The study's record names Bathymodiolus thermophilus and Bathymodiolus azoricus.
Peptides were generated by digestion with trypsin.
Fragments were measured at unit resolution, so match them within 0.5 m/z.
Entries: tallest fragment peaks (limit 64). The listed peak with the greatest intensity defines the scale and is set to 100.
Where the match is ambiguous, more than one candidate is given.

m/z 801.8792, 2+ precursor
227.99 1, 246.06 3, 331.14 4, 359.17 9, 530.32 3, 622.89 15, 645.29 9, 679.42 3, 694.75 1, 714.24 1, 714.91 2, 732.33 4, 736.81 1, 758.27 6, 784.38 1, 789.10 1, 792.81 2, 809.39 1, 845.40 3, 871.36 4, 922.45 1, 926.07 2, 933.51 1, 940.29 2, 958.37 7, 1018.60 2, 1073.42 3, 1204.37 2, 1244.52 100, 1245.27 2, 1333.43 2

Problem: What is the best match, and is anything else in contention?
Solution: SSAIPEFLIDMENH - firm, 99%

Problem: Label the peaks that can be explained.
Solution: b(3) 246.06 | a(4) 331.14 | b(4) 359.17 | y(4) 530.32 | y(10)^2 622.89 | y(5) 645.29 | y(11)^2 679.42 | b(7) 732.33 | y(6) 758.27 | b(8) 845.40 | y(7) 871.36 | b(9) 958.37 | y(8) 1018.60 | b(10) 1073.42 | b(11) 1204.37 | y(10) 1244.52

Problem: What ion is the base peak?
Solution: The signal at m/z 1244.52 is annotated y(10): the last 10 residues (PEFLIDMENH), charge 1+.

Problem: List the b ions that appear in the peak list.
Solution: b3, b4, b7, b8, b9, b10 and b11.

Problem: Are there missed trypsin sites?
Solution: No missed cleavages.